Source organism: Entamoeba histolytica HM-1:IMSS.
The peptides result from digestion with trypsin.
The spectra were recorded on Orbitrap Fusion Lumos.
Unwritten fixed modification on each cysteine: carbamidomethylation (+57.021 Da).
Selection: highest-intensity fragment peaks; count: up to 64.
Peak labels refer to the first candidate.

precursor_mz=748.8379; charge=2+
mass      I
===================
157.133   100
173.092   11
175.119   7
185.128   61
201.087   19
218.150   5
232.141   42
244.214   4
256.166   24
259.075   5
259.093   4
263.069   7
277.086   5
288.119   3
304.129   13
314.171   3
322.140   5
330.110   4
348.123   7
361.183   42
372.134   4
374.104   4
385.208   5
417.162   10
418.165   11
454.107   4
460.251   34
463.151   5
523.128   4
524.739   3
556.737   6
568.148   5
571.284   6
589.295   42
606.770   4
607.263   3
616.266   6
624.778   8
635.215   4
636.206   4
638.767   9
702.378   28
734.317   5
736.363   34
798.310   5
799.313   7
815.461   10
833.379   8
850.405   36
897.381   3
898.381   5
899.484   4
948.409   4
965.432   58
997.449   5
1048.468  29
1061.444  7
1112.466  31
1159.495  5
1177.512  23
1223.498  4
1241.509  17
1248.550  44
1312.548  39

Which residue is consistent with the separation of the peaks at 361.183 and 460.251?
The gap equals 99.068 and corresponds to valine (V), which has a residue mass of 99.068.

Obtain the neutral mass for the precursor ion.
Applying (m/z − 1.00728) × 2 yields 1495.661 Da.

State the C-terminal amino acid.
Arginine (R).

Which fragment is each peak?
175.119 y(1) +R; 232.141 y(2) +G; 361.183 y(3) +E; 460.251 y(4) +V; 589.295 y(5) +E; 736.363 y(6) +F; 850.405 y(7) +N; 965.432 y(8) +D; 1112.466 y(9) +M[+15.9949]; 556.737 y(9)++; 1241.509 y(10) +E; 1312.548 y(11) +A; 185.128 b(2) +AI; 256.166 b(3) +A; 385.208 b(4) +E; 571.284 y(5)-H2O; 833.379 y(7)-NH3; 948.409 y(8)-NH3; 1048.468 y(9)-CH4SO; 524.739 y(9)-CH4SO++; 1177.512 y(10)-CH4SO; 1223.498 y(10)-H2O; 1248.550 y(11)-CH4SO; 157.133 a(2); 173.092 internal AE-CO; 201.087 internal AE; 259.075 internal EM[+15.9949]-H2O; 263.069 internal M[+15.9949]D; 277.086 internal EM[+15.9949]; 314.171 internal IAE; 330.110 internal AEM[+15.9949]-H2O; 348.123 internal AEM[+15.9949]; 463.151 internal AEM[+15.9949]D

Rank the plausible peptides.
- AIAEM[+15.9949]DNFEVEGR	0.99